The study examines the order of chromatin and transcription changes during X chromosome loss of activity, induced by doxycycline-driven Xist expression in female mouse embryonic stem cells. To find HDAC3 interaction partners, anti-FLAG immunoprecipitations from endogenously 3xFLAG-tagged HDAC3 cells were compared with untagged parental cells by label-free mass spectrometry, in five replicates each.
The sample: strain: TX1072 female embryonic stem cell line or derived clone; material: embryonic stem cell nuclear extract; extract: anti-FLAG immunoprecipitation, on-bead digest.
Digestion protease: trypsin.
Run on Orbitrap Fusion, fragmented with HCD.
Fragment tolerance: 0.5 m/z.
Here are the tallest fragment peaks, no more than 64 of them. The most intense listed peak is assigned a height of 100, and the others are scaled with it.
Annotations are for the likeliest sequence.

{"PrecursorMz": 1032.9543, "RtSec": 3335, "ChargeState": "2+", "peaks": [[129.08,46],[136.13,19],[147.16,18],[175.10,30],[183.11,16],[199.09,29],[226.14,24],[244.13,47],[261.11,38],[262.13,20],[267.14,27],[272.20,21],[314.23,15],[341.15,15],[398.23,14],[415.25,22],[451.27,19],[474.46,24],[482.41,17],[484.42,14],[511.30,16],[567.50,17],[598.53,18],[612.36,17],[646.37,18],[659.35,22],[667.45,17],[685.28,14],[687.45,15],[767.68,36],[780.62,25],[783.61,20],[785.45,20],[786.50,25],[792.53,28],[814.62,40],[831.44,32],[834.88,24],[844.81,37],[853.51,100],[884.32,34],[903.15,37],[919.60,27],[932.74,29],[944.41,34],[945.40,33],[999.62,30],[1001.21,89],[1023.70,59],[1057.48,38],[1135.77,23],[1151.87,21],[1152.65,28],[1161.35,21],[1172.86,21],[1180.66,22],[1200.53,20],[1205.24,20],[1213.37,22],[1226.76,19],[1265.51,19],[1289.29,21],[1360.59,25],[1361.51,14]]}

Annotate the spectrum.
y1+ 175.10 | b2+ 261.11 | y3-NH3+ 398.23 | y3+ 415.25 | y5+ 659.35 | y15++ 853.51 | y16++ 903.15 | y8+ 944.41 | precursor-H2O++ 1023.70 | y9+ 1057.48 | y12+ 1360.59 | y12+ M+1 1361.51

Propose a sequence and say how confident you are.
1. EMVPTFSSEIGVEEDHCR 99%

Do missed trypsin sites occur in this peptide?
There are none.